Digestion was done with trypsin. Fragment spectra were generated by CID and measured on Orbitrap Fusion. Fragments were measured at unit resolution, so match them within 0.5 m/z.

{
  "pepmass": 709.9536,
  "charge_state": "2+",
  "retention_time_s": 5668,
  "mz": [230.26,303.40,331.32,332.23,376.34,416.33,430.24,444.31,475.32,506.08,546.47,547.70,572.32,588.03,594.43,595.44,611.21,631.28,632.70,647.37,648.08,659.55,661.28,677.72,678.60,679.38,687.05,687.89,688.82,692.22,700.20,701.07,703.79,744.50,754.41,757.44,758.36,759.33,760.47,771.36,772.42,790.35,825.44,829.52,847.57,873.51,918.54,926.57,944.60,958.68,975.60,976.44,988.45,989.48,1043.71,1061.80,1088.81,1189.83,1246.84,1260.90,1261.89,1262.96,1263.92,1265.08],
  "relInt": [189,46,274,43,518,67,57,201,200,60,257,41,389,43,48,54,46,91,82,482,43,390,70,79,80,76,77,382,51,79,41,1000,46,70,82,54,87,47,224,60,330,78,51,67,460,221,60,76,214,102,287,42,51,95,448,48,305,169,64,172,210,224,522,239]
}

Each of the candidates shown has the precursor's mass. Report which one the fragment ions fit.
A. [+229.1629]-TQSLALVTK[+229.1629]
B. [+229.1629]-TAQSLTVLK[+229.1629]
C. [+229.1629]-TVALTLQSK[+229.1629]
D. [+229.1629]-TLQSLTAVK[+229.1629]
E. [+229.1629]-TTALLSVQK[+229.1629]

D
Count of matched b and y ions: 8 for A, 5 for B, 7 for C, 16 for D and 4 for E.

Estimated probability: 0.99
Peak labels:
ion	m/z
parent-H2O^2+	701.07
y(1)	376.34
y(4)	647.37
y(6)	847.57
b(8)	1043.71
b(4)	659.55
b(3)	572.32
b(5)	772.42
y(8)	1088.81
y(7)	975.60
b(1)	331.32
y(3)	546.47
y(5)	760.47
b(6)	873.51
b(7)	944.60
b(2)	444.31
y(2)	475.32
y(7)-NH3	958.68
b(5)-H2O	754.41
b(7)-H2O	926.57
a(5)	744.50
a(2)	416.33
y(6)-H2O	829.52
a(1)	303.40
y(7) 13C	976.44